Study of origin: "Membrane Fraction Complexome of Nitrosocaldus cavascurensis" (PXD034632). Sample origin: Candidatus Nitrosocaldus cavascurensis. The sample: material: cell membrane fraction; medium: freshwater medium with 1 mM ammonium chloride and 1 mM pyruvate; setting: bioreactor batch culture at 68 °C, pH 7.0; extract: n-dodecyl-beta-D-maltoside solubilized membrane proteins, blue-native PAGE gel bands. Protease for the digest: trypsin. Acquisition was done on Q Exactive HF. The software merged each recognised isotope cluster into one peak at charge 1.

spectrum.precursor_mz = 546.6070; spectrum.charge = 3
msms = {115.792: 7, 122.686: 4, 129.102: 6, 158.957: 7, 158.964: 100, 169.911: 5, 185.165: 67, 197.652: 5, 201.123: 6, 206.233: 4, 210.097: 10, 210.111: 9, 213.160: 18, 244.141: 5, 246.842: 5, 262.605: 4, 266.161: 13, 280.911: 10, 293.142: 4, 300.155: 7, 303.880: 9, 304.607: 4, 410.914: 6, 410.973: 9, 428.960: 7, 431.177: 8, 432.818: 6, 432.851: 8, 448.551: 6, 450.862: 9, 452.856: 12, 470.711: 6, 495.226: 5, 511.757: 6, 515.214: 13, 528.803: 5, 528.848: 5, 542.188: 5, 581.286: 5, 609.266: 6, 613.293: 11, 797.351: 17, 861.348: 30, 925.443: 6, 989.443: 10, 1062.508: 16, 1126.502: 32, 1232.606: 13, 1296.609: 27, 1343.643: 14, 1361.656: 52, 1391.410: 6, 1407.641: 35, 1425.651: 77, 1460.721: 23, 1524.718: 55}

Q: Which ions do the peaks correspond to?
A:
y5 609.266
y7 +HD 861.348
y7^2 431.177
y8 +K 989.443
y8^2 495.226
y9 +H 1126.502
y10^2 +V 613.293
y11 +A 1296.609
y12 +E 1425.651
y13 +V 1524.718
b2 +IV 213.160
y7-64 797.351
y8-64 925.443
y9-64 1062.508
y10-64^2 581.286
y11-64 1232.606
y12-64 1361.656
y12-18 1407.641
y13-64 1460.721
a2 185.165
int HK 266.161
int VEA 300.155

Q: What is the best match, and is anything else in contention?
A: IVEAVHKHDM[Oxidation]ETGR (99%)

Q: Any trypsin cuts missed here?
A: Yes, 1: after K7.

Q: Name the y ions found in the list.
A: y5, y7, y8, y9, y10, y11, y12 and y13.

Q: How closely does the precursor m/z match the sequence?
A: With a calculated m/z of 546.6070, the error comes to 0.0 ppm.